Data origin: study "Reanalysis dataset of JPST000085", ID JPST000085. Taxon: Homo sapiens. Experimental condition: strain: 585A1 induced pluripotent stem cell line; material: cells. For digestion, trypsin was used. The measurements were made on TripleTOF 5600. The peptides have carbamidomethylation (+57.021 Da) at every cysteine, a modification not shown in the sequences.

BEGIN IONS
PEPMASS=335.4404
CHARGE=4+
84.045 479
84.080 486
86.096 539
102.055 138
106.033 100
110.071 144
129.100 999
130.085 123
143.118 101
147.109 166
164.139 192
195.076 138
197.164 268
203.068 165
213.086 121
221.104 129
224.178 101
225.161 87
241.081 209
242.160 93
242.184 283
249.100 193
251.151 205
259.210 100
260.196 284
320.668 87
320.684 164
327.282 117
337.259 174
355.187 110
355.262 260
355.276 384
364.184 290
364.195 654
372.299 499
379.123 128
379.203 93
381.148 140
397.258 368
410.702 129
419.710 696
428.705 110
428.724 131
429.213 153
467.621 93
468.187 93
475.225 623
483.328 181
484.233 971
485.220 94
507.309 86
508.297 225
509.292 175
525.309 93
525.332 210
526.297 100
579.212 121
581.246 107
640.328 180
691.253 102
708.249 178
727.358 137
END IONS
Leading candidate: KLIQESDQHLK (99%)
Modified residues: none
Elemental formula: C58H99N17O19
Calculated monoisotopic mass: 1337.7303 Da
Precursor error: +1.6 ppm
Cleavages seen: 7 of 10
Taxon: Homo sapiens
Fragment matches:
260.20 y(2)
397.26 y(3)
525.31 y(4)
364.20 y(6)++
428.71 y(7)++
242.18 b(2)
355.28 b(3)
483.33 b(4)
129.10 y(1)-H2O
130.09 y(1)-NH3
508.30 y(4)-NH3
355.19 y(6)-H2O++
419.71 y(7)-H2O++
484.23 y(8)-NH3++
224.18 b(2)-H2O
225.16 b(2)-NH3
337.26 b(3)-H2O
327.28 a(3)
381.15 internal-DQH
84.05 imm. E-H2O
84.08 imm. K-NH3
86.10 imm. L/I
102.06 imm. E
110.07 imm. H